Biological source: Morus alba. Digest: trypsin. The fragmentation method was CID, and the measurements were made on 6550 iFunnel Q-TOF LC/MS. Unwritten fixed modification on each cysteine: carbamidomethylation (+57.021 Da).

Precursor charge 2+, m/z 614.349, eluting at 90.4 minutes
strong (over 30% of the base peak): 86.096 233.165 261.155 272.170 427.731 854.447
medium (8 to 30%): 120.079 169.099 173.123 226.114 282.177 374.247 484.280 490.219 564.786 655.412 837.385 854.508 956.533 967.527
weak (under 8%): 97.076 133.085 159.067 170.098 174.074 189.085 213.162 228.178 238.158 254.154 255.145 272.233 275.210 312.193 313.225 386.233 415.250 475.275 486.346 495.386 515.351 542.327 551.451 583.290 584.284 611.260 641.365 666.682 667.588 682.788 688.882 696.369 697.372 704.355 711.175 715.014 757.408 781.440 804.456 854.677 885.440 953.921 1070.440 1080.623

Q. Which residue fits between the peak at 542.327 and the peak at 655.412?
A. They sit 113.085 apart, and that matches leucine or isoleucine (L/I) (residue mass 113.084).

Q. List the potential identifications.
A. FLLPAIWDPR, very strong, 99%

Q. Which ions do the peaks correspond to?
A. 272.170 (y2), 757.408 (y6), 854.447 (y7), 427.731 (y7^2), 967.527 (y8), 484.280 (y8^2), 1080.623 (y9), 261.155 (b2), 374.247 (b3), 542.327 (b5), 655.412 (b6), 956.533 (b8), 255.145 (y2-NH3), 475.275 (y8-H2O^2), 233.165 (a2), 583.290 (internal PAIWD), 86.096 (imm. L/I), 120.079 (imm. F)

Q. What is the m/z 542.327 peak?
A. For m/z 542.327, the assignment is b5: the first 5 residues (FLLPA), charge 1+.